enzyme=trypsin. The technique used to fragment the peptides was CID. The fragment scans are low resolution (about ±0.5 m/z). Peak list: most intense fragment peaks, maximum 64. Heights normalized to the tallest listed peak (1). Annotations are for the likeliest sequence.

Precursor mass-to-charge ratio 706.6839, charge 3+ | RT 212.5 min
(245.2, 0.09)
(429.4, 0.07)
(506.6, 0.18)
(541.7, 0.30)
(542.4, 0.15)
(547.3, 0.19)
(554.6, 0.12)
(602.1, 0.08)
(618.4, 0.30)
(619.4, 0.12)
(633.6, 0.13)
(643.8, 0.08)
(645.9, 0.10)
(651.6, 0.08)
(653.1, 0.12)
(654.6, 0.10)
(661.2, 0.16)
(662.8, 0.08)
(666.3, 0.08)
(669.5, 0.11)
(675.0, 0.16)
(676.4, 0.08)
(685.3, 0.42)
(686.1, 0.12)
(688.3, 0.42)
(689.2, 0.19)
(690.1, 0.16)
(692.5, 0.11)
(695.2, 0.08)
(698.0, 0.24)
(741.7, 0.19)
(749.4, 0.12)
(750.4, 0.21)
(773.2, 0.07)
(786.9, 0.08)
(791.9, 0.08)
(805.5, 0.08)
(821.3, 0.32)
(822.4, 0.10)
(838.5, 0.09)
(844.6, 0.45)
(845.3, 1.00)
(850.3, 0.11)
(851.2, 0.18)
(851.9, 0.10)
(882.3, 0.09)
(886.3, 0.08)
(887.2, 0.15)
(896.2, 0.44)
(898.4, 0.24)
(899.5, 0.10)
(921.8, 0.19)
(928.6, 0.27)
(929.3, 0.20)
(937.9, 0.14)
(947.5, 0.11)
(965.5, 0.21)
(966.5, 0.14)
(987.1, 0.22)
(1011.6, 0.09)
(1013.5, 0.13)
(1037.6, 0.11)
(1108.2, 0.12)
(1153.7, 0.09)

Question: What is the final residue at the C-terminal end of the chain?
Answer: It is lysine (K).

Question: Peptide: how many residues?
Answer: Number of residues: 21.

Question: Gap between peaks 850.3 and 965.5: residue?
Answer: The residue matching the gap of 115.2 is aspartate (D), residue mass 115.0.

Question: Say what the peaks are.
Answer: 547.3 y5; 618.4 y6; 749.4 y7; 850.3 y8; 965.5 y9; 554.6 y11²⁺; 844.6 y17²⁺; 937.9 y19²⁺; 245.2 b2; 688.3 b7; 898.4 b9; 1011.6 b10; 506.6 b10²⁺; 541.7 b11²⁺; 1153.7 b12; 685.3 b14²⁺; 786.9 b16²⁺; 851.2 b17²⁺; 886.3 b18²⁺; 921.8 b19²⁺; 947.5 y9-H2O; 791.9 y16-H2O²⁺; 676.4 b14-H2O²⁺; 619.4 y6 iso1; 689.2 b7 iso1; 899.5 b9 iso1; 966.5 y9 iso1

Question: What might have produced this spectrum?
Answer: MLADSGLPIIAADTMAEAAEK
Assignment confidence: 0.99

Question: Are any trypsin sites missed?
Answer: No.

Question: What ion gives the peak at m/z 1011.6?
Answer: m/z 1011.6, ion b10, the first 10 residues (MLADSGLPII), charge 1+.